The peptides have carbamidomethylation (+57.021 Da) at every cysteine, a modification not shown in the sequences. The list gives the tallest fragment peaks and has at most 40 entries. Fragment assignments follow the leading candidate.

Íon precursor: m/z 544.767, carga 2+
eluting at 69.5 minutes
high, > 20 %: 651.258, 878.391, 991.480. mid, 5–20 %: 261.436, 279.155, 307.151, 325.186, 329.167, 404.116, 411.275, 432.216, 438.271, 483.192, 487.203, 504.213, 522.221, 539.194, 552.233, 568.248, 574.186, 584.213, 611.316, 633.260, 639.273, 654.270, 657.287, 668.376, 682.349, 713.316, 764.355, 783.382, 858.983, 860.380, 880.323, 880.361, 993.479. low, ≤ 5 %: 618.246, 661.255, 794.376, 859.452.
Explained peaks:
325.186  b3
438.271  b4
487.203  int(IEDE)
504.213  y4-H2O
522.221  y4
633.260  y5-H2O
651.258  y5
682.349  b6
764.355  y6
860.380  y7-H2O
878.391  y7
991.480  y8
Suggested sequence: PINIEDEMK
Probability correct: 99%
Modifications: none | Formula: C46H77N11O17S | Backbone bonds with an ion: 6 of 8 | Source protein: DNA gyrase subunit A (gyrA, A0A1J7BSC7) | Location: 9-17 | Precursor neutral mass: 1087.519 Da | Peptide ends: one end was not made by the enzyme

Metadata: The sample was taken from Flavobacterium johnsoniae. Experimental condition: medium: CYE medium. Cleaved with trypsin. Source instrument: timsTOF Pro.